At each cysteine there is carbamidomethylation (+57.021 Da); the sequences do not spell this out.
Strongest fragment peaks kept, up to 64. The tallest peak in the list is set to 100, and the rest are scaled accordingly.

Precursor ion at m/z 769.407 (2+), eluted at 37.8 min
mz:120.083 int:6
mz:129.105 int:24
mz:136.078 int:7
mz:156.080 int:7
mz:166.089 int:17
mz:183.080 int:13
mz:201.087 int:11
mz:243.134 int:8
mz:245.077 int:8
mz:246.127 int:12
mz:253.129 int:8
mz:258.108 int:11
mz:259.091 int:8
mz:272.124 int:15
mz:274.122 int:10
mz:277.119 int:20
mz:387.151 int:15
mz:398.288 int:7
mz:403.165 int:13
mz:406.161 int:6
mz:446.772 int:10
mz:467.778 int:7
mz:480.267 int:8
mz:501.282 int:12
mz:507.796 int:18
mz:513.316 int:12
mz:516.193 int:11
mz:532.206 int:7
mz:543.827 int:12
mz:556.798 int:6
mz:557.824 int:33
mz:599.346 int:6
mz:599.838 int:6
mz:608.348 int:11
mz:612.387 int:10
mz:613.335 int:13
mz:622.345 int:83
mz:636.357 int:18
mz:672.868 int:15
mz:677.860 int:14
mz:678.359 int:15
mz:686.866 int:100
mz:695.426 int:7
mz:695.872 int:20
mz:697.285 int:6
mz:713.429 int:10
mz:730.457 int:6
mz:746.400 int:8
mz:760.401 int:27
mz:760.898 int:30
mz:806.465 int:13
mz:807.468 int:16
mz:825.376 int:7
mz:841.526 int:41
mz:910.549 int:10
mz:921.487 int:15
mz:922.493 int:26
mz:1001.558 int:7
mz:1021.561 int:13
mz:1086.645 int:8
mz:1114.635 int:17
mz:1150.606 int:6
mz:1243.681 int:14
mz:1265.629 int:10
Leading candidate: KIRDVTKCLEEF [99%]
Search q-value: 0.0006
Observed mass: 1536.799 Da
Peak identities: b11++ at 686.866 | b10++ at 622.345 | b7 at 841.526 | b9++ at 557.824 | precursor-NH3++ at 760.898 | precursor-H2O++ at 760.401 | y2-H2O at 277.119 | y1 at 166.089 | b9 at 1114.635 | b11-NH3++ at 678.359 | b11-H2O++ at 677.860 | b10 at 1243.681 | int CLE at 403.165 | b10-H2O++ at 613.335 | b8++ at 501.282 | b4 at 513.316 | int CL-CO at 246.127 | int CL at 274.122 | b6 at 713.429 | b5 at 612.387 | a9 at 1086.645 | int LE at 243.134 | int EE at 259.091 | int CLEE at 532.206 | b3 at 398.288 | b8 at 1001.558 | b6-H2O at 695.426 | y6 at 825.376 | immonium F at 120.083 | y5 at 697.285 | y3-H2O at 406.161

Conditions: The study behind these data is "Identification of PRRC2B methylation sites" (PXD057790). Source species: Homo sapiens. Sample details: strain: HEK 293T; extract: chymotrypsin digest. Protease: chymotrypsin. Instrument used: Q Exactive. Fragmentation used: HCD.